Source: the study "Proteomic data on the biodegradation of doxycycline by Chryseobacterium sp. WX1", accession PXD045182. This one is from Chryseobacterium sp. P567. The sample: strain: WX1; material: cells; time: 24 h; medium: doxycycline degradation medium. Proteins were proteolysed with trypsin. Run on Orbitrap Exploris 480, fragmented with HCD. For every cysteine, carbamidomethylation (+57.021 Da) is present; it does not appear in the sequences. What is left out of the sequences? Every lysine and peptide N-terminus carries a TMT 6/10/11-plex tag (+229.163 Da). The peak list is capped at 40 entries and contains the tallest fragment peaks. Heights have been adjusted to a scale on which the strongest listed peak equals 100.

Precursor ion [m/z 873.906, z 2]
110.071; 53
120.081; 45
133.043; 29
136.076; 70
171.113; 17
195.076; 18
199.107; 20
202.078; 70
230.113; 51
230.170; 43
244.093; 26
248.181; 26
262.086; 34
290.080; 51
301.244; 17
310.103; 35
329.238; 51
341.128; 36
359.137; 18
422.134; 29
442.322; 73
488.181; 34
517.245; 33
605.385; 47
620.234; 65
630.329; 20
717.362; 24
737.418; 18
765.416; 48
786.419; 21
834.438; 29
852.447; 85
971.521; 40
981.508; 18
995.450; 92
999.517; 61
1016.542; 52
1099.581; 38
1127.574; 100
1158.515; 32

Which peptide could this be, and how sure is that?
VIYCSFQPTCEN
Probability correct: 99%

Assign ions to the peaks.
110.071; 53 ?
120.081; 45 imm(F)
133.043; 29 imm(C(cam))
136.076; 70 imm(Y)
171.113; 17 PT-CO internal
195.076; 18 ?
199.107; 20 PT internal
202.078; 70 ?
230.113; 51 ?
230.170; 43 whole tag
244.093; 26 y2-H2O
248.181; 26 ?
262.086; 34 TC internal
290.080; 51 CE internal
301.244; 17 a1
310.103; 35 ?
329.238; 51 b1
341.128; 36 PTC-H2O internal
359.137; 18 PTC internal
422.134; 29 y3
442.322; 73 b2
488.181; 34 PTCE internal
517.245; 33 ?
605.385; 47 b3
620.234; 65 y5
630.329; 20 ?
717.362; 24 ?
737.418; 18 a4
765.416; 48 b4
786.419; 21 ?
834.438; 29 b5-H2O
852.447; 85 b5
971.521; 40 a6
981.508; 18 b6-H2O
995.450; 92 ?
999.517; 61 b6
1016.542; 52 ?
1099.581; 38 a7
1127.574; 100 b7
1158.515; 32 ?